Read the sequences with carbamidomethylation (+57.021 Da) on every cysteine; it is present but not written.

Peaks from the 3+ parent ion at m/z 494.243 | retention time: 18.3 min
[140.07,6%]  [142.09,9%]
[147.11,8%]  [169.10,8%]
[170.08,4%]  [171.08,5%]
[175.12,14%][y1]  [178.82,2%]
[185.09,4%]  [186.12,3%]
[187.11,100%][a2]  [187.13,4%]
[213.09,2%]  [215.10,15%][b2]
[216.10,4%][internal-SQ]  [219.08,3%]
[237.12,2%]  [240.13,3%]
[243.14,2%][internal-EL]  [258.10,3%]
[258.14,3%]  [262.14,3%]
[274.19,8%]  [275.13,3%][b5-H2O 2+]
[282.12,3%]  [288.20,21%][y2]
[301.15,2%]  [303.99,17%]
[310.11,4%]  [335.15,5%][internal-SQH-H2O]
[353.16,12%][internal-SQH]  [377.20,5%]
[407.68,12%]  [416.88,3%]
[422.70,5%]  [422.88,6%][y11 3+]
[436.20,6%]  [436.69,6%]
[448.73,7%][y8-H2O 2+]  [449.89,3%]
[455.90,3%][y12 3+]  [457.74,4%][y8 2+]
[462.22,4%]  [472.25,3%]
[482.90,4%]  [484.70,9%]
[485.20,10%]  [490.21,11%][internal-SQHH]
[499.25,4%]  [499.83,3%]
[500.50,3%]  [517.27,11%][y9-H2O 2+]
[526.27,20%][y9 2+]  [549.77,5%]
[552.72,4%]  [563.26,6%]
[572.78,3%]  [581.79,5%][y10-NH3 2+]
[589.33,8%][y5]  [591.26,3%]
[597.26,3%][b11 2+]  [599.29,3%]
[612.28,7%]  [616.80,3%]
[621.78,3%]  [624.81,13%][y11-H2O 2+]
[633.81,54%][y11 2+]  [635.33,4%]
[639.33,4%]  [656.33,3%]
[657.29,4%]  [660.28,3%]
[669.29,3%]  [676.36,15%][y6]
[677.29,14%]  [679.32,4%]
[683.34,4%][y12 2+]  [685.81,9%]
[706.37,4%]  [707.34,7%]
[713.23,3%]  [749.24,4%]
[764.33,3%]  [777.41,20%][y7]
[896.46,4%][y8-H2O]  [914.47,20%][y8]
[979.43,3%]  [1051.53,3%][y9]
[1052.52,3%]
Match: DVSQHHTSTAELR
ID confidence: 0.99
Molecular formula: C60H97N21O23 | Calculated mass: 1479.7066 Da | Share of listed intensity explained: 57% | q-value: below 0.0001 | Measured neutral mass: 1479.707 Da | Stretches of unproven order: S3-Q4, T9-E11

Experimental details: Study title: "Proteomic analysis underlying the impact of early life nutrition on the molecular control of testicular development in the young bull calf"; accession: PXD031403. The sample originates from Bos taurus. Sample conditions: material: testes parenchyma. Enzymatic digestion was performed using trypsin. The spectra come from Q Exactive, and fragmentation was by HCD.